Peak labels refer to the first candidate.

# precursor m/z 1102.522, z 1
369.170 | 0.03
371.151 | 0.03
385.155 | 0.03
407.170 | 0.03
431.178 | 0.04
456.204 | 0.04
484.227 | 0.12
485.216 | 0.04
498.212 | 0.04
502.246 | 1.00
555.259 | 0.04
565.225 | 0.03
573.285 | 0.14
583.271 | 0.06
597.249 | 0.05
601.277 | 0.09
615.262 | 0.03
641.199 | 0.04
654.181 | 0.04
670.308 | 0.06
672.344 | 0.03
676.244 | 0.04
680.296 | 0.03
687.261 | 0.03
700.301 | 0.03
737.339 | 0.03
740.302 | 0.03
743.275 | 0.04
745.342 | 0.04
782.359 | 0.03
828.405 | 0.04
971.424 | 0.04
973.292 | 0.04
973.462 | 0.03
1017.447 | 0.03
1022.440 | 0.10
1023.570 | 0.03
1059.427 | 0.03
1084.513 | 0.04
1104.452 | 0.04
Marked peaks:
* 502.246 = y5
* 573.285 = y6
* 601.277 = b6
* 971.424 = b10
* 484.227 = y5-H2O
* 555.259 = y6-H2O
* 583.271 = b6-H2O
* 737.339 = b8-H2O
* 1084.513 = p-H2O
* 371.151 = internal DSAP
* 431.178 = internal EVDS
Assignment: VEVDSAPGTDL (0.90)
Chemical formula: C46H75N11O20
Calculated mass: 1101.5190 Da
Explained intensity: 60%
Bonds covered: 3 of 10
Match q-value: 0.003
Protein: Keratin, type I cytoskeletal 19 (KRT19, P08727)
Residues: 235-245

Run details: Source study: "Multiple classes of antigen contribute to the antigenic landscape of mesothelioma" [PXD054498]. Source species: Homo sapiens. Sample conditions: material: pleural effusion cells; clinical group: epithelioid malignant pleural mesothelioma; extract: HLA class I peptides (W6/32 immunoprecipitation). Measurement was carried out with no protease digestion. The instrument used was Bruker Daltonics timsTOF series.